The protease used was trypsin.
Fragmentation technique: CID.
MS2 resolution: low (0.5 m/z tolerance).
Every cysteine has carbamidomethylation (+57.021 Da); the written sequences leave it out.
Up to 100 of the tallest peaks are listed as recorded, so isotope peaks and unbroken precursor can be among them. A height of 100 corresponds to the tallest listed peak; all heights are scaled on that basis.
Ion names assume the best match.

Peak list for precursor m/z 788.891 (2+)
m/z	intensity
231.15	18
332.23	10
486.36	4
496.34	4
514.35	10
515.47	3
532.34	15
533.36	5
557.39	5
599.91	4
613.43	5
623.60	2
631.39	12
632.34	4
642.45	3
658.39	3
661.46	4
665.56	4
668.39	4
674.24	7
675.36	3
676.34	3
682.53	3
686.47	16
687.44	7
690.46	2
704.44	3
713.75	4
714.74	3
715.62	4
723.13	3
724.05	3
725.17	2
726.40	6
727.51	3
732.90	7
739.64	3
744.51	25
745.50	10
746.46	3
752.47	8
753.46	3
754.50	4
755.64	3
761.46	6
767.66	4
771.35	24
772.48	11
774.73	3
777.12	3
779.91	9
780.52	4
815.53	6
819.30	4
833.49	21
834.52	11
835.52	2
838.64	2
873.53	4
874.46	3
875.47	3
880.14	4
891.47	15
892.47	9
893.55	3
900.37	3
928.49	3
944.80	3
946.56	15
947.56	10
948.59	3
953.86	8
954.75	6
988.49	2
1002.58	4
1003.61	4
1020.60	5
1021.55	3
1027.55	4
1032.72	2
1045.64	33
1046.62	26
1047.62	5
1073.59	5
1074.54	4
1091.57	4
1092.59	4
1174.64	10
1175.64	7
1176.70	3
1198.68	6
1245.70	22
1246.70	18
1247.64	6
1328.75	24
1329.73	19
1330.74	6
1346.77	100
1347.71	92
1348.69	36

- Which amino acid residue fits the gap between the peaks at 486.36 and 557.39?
  That is a gap of 71.03, so it matches alanine (A) (residue mass 71.04).

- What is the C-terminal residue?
  Aspartate (D).

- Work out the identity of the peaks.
  y2 +PD: 231.15
y3 +T: 332.23
y5 +EA: 532.34
y6 +V: 631.39
y7 +L: 744.51
y8 +F: 891.47
y9 +E: 1020.60
y10 +A: 1091.57
b5: 486.36
b6 +A: 557.39
b7 +E: 686.47
b8 +F: 833.49
b9 +L: 946.56
b10 +V: 1045.64
b11 +E: 1174.64
b12 +A: 1245.70
b13 +T: 1346.77
y5-H2O: 514.35
y6-H2O: 613.43
y7-H2O: 726.40
y8-H2O: 873.53
y9-H2O: 1002.58
y10-H2O: 1073.59
b7-H2O: 668.39
b8-H2O: 815.53
b9-H2O: 928.49
b10-H2O: 1027.55
b13-H2O: 1328.75
a7: 658.39
parent-H2O(2+): 779.91
y5-H2O isotope: 515.47
y5 isotope: 533.36
y6 isotope: 632.34
b7 isotope: 687.44
y7-H2O isotope: 727.51
y7 isotope: 745.50
b8 isotope: 834.52
y8 isotope: 892.47
b9 isotope: 947.56
y9 isotope: 1021.55
b10 isotope: 1046.62
y10-H2O isotope: 1074.54
b11 isotope: 1175.64
b12 isotope: 1246.70
b13-H2O isotope: 1329.73
b13 isotope: 1347.71

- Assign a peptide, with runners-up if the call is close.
  IGDSLAEFLVEATPD (almost certain, 99%)

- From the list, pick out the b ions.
  b5, b6, b7, b8, b9, b10, b11, b12 and b13.

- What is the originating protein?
  Sedoheptulose-1,7-bisphosphatase, chloroplastic (CSBP, P46284), residues 75 to 89 (shared; other genes: 2).